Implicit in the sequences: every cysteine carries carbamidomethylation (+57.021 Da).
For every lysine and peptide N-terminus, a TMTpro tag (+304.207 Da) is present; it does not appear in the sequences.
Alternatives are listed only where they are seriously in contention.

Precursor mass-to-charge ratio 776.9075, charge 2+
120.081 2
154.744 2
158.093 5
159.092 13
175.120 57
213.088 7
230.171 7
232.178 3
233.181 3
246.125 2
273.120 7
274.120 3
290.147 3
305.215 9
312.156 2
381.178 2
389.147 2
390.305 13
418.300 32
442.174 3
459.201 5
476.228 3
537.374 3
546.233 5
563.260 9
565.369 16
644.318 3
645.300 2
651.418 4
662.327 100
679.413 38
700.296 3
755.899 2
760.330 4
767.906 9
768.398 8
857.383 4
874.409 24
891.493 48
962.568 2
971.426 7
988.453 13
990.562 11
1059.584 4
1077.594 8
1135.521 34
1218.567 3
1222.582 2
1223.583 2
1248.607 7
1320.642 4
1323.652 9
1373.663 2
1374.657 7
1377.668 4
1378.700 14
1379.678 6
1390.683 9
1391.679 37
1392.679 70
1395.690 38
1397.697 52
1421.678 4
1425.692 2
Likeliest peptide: LFNPDVSWDR
Assignment confidence: firm, 99%
Mods: only the fixed ones | Calculated monoisotopic mass: 1551.8006 Da | Mass error: -0.1 ppm | From protein: Cytochrome c oxidase subunit NDUFA4 (Ndufa4, Q62425) | Taxon: Mus musculus | Precursor neutral mass: 1551.800 Da | Cleavage: one end was not made by the enzyme
Peak labels:
immonium F 120.08
y1-17 158.09
immonium W 159.09
y1 175.12
int PD 213.09
int SW-28 246.13
y2-17 273.12
int SW 274.12
y2 290.15
cleaved tag 305.22
int PDV 312.16
int SWD 389.15
a1 390.31
b1 418.30
y3-17 459.20
y3 476.23
a2 537.37
y4-17 546.23
y4 563.26
b2 565.37
y5-18 644.32
y5-17 645.30
a3 651.42
y5 662.33
b3 679.41
int PDVSWD 700.30
y6-17 760.33
precursor-18^2+ 767.91
precursor-17^2+ 768.40
y7-17 857.38
y7 874.41
b5 891.49
a6 962.57
y8-17 971.43
y8 988.45
b6 990.56
b7-18 1059.58
b7 1077.59
y9 1135.52
b9 1378.70

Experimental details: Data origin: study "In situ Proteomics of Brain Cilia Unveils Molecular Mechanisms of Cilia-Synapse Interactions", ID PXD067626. The sample under study is from Mus musculus. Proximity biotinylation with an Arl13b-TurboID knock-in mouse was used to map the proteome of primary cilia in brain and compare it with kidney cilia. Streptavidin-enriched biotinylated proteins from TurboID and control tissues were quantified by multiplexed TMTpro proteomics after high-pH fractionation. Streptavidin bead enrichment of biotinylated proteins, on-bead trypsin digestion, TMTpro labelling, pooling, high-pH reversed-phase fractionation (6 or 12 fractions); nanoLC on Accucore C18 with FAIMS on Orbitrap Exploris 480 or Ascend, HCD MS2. Sample conditions: extract: streptavidin-enriched biotinylated proteins; fraction: fraction 7. Digestion protease: trypsin. The method of fragmentation was HCD.